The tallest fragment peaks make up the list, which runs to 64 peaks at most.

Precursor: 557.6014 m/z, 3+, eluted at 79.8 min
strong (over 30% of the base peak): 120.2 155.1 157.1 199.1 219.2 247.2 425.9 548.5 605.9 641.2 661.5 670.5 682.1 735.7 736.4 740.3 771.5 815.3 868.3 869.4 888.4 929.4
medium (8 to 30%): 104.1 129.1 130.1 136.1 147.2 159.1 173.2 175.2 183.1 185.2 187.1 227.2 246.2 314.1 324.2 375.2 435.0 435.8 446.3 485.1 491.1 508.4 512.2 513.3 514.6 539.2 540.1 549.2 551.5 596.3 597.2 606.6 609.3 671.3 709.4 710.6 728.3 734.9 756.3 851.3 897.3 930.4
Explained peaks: imm(M) (104.1); imm(F) (120.2); y1-H2O (129.1); imm(Y) (136.1); y1 (147.2); a2 or y3^2+ (173.2); b2-H2O (183.1); y2 (246.2); b3-H2O (314.1); y4 (446.3); y11^3+ (491.1); y9^2+ (605.9); y5 (609.3); y10^2+ (670.5); y11^2+ (735.7); y6 (756.3); y12^2+ (771.5)
Best match: EAMEH[+57.0215]PYFYTVVK
Reliability: 0.85
Other candidates: other (prob. 0.15)
Modified residues: carbamidomethylation on H5
Molecular formula: C78H111N17O22S
Precursor error: +0.8 ppm
Intensity explained: 29%
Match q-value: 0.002
Neutral mass: 1669.782 Da

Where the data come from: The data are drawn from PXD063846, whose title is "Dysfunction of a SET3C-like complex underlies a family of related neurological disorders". The sample analysed here came from Mus musculus. Experimental condition: material: cells; treatment: bait: wild-type EGFP-ANKRD11. The proteins were cleaved with trypsin. Method used for fragmentation: HCD. Fragment masses are of low resolution, good to about 0.5 m/z.